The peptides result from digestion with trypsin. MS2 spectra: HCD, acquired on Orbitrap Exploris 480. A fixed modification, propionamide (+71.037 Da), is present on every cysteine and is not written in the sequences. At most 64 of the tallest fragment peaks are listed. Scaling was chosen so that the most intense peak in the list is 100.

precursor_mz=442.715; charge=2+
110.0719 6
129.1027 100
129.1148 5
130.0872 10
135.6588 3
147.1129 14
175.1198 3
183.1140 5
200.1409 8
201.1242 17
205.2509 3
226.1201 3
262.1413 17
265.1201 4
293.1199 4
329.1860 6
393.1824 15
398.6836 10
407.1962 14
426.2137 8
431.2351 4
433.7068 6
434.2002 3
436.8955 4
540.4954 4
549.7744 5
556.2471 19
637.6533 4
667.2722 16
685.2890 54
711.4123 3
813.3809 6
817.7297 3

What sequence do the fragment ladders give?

The precursor at m/z 442.715 with charge 2+ has a neutral mass of 883.415 Da.

y series, C-terminal end first, starting from the mass of water plus a proton (19.018):
y1 147.1129: +128.0951 = K
y2 262.1413: +115.0284 = D
y3 393.1824: +131.0411 = M
y4 556.2471: +163.0647 = Y
y5 685.2890: +129.0419 = E
y6 813.3809: +128.0919 = K
MH+ - last y ion: 71.04 = A

Reading from the N-terminal end, the b series starts at a proton (1.007):
b2 200.1409: +199.1336 = a gap that could be A + K
b3 329.1860: +129.0451 = E

The peptide assignment is AKEYMDK, for which the calculated mass is 883.411 Da.

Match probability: 99%
Peak labels:
129.1027 y(1)-H2O
130.0872 y(1)-NH3
147.1129 y(1)
183.1140 b(2)-NH3
200.1409 b(2)
262.1413 y(2)
329.1860 b(3)
393.1824 y(3)
398.6836 y(6)-NH3++
407.1962 y(6)++
433.7068 precursor-H2O++
434.2002 precursor-NH3++
556.2471 y(4)
667.2722 y(5)-H2O
685.2890 y(5)
813.3809 y(6)